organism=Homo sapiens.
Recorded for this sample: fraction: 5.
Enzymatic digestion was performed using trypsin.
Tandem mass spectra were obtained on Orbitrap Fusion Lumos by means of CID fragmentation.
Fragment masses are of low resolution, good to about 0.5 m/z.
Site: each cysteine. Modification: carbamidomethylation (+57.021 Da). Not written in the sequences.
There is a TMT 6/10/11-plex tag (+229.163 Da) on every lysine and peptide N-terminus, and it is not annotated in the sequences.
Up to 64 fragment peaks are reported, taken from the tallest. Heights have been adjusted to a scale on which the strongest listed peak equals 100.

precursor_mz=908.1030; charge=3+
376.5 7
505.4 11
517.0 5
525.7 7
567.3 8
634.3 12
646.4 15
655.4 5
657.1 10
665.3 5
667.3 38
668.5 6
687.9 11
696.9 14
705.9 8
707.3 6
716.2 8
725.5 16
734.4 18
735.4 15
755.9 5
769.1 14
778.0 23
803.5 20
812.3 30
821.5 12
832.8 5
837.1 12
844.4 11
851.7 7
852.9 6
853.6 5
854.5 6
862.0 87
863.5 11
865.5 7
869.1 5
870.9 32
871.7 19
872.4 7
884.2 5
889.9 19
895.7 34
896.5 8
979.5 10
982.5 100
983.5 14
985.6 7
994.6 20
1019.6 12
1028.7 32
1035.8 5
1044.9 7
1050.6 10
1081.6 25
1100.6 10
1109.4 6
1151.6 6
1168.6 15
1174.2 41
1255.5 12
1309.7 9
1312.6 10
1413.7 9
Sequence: GHQDPSQATGTTGSSVSCTEEK, probability 0.99
Matched intensity: 74%
Bonds covered: 13 of 21
Source protein: Protein FAM210B, mitochondrial (FAM210B, Q96KR6)
Residues: 60-81
Organism: Homo sapiens
Precursor neutral mass: 2721.287 Da
Assigned peaks:
y2 505.4
b8^2 525.7
y3 634.3
b11-18^2 646.4
b11^2 655.4
b4 667.3
b4 M+1 668.5
b12-18^2 696.9
b12^2 705.9
y11^2 707.3
b13-18^2 725.5
b13^2 734.4
y4 735.4
b14-18^2 769.1
b14^2 778.0
b15^2 821.5
y14^2 837.1
b16-18^2 862.0
y15-18^2 863.5
b16^2 870.9
y15^2 872.4
b7 979.5
y6 982.5
y6 M+1 983.5
b18-18^2 985.6
b18^2 994.6
y18-18^2 1019.6
y18^2 1028.7
b19^2 1044.9
b8 1050.6
y7 1081.6
b20-18^2 1100.6
b20^2 1109.4
y8 1168.6
b21^2 1174.2
y9 1255.5
b11 1309.7
y10 1312.6
y11 1413.7